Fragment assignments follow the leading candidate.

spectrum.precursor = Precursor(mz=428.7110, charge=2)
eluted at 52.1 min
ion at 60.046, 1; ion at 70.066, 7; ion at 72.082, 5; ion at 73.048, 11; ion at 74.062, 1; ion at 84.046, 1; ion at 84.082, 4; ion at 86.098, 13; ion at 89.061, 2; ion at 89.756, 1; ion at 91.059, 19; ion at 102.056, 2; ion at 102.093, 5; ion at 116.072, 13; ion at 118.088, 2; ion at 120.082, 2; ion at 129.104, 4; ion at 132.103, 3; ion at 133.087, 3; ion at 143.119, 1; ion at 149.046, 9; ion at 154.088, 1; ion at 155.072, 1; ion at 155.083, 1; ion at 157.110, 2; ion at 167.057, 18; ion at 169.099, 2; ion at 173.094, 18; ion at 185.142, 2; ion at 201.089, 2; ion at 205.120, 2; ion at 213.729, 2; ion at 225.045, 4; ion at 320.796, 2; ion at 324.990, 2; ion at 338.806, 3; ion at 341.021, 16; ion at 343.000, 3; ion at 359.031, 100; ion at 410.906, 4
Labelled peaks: 116.072 [y1], 173.094 [y2], 201.089 [b2], 155.083 [y2-H2O], 60.046 [imm(S)], 70.066 [imm(P)], 84.046 [imm(E-H2O)], 86.098 [imm(L/I)], 102.056 [imm(E)]
Best hit: AEDSPAIGP (confidence 90%)
Calculated mass: 855.3974 Da
Mass error: +11.7 ppm
Intensity explained: 20%
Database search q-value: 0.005
Protein: Membrane-bound transcription factor site-2 protease (MBTPS2, O43462)
Protein positions: 262-270
Species: Homo sapiens
Order not shown by the fragments: A1-E2, D3-I7

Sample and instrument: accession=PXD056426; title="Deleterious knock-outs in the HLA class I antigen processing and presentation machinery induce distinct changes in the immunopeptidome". The sample was prepared from Homo sapiens. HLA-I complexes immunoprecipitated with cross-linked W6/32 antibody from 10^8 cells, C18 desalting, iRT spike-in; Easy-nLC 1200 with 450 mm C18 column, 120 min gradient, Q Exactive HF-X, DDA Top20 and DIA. Sample details: strain: HAP1; material: cultured cells; extract: HLA class I immunopeptides (W6/32 immunoprecipitation). The spectra come from peptides that were not subjected to protease digestion. Fragmentation mode: HCD.